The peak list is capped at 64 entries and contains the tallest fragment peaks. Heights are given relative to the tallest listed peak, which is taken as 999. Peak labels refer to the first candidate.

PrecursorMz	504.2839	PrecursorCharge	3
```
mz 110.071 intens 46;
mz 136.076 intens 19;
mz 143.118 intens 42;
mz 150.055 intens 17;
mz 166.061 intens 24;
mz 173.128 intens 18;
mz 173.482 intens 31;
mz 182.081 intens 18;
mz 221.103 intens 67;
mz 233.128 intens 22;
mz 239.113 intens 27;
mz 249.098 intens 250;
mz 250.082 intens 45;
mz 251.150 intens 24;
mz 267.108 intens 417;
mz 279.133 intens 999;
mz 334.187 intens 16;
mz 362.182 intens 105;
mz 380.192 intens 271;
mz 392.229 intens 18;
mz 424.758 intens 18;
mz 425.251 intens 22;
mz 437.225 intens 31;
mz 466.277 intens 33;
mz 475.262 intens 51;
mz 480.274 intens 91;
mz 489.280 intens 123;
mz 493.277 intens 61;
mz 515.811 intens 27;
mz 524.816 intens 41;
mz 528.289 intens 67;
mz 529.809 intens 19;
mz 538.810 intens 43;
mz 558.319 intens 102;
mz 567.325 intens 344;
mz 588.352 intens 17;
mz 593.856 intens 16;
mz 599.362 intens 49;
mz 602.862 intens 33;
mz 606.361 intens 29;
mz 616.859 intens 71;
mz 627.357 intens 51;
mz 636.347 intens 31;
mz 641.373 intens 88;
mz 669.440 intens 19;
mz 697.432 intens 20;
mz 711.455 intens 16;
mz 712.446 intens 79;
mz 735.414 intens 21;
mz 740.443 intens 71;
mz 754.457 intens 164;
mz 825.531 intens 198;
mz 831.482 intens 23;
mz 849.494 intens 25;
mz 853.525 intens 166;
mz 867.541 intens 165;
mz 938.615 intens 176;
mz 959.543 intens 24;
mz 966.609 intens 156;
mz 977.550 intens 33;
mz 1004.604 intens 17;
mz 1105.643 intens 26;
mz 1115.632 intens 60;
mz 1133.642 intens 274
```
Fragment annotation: 182.081 [y1 +Y], 279.133 [y2 +P], 267.108 [b2 +EH], 380.192 [b3 +I], 493.277 [b4 +L], 606.361 [b5 +L], 849.494 [b7 +SR], 425.251 [b7^2+], 977.550 [b8 +Q], 489.280 [b8^2+], 538.810 [b9^2+ +V], 1133.642 [b10 +G], 567.325 [b10^2+], 616.859 [b11^2+ +V], 249.098 [b2-H2O], 362.182 [b3-H2O], 475.262 [b4-H2O], 588.352 [b5-H2O], 831.482 [b7-H2O], 959.543 [b8-H2O], 480.274 [b8-H2O^2+], 529.809 [b9-H2O^2+], 1115.632 [b10-H2O], 558.319 [b10-H2O^2+], 239.113 [a2], 1105.643 [a10], 251.150 [int. HI], 110.071 [imm H], 136.076 [imm Y]
Proposed sequence: EHILLSRQVGVPY
Confidence: high
Modified residues: none | Precursor mass error: -0.3 ppm | Bond coverage: 10 of 12 | From protein: Elongation factor Tu (tuf, T0D867) | Residues: 118-130 | Species: Alicyclobacillus acidoterrestris | Neutral mass: 1509.830 Da | Cleavage: one end was not made by the enzyme | Order not fixed by the main ion series: E1-H2, S6-R7

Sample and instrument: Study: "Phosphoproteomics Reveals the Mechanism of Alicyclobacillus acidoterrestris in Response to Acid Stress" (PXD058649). The sample derives from Alicyclobacillus acidoterrestris. Experimental condition: material: cells; medium: AAM medium. Digestion was done with trypsin. Instrument used: Q Exactive HF. Fragmentation used: HCD.